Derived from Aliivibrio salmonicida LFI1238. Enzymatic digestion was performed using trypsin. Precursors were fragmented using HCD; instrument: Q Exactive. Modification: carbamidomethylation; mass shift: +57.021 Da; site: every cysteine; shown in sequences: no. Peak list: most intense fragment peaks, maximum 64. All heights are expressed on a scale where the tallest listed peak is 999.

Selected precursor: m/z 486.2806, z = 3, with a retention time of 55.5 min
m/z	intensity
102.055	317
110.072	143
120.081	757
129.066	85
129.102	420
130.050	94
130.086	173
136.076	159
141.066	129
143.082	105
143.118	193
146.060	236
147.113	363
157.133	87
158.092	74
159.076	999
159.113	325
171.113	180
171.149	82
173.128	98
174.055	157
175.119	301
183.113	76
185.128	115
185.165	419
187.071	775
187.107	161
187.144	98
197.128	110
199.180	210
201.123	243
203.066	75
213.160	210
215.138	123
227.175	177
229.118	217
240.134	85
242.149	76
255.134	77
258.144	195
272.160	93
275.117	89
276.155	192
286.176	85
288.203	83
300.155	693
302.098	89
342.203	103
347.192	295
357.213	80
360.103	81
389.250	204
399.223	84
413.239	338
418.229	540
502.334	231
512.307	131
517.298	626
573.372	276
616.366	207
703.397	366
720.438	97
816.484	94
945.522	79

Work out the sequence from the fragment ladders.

In neutral form, the 3+ precursor at m/z 486.2806 has a mass of 1455.820 Da.

y series, reading in from the C-terminus, initial value water plus a proton (19.018):
y1 147.113: +128.095 = K
y2 276.155: +129.042 = E
y3 347.192: +71.037 = A
y4 418.229: +71.037 = A
y5 517.298: +99.069 = V
y6 616.366: +99.068 = V
y7 703.397: +87.031 = S
y8 816.484: +113.087 = L/I
y9 945.522: +129.038 = E
Remainder from the last y ion to MH+: 511.31 = an unresolved gap

b series, N-terminal end first, starting from the mass of a proton (1.007):
b 187.071: +186.064 = possibly W, or A + D, or E + G
b 300.155: +113.084 = L/I
b 413.239: +113.084 = L/I
b 512.307: +99.068 = V

Combined: [gap 186.064]LLVELSVVAAEK. These steps give only the mass of each gap. Mass does not tell L from I, so L stands for either.

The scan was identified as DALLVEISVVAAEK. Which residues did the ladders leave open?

The gap of 186.064 is DA, calculated 186.064.
Whole peptide: calculated 1455.818 Da, measured 1455.820.

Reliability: 99%
Peak assignments:
147.113  y1
276.155  y2
347.192  y3
418.229  y4
517.298  y5
616.366  y6
703.397  y7
816.484  y8
945.522  y9
187.071  b2
300.155  b3
413.239  b4
512.307  b5
129.102  y1-18
130.086  y1-17
258.144  y2-18
159.076  a2
272.160  a3
143.082  internal AA
143.118  internal VA-28
157.133  internal AL-28
159.113  internal SV-28
171.113  internal VA
173.128  internal IS-28
183.113  internal IS-18
185.128  internal AL
185.165  internal LV-28
187.107  internal SV
199.180  internal LL-28
201.123  internal IS
213.160  internal LV
227.175  internal LL
229.118  internal VE
242.149  internal VAA
286.176  internal SVV
342.203  internal LVE
357.213  internal SVVA
102.055  E immonium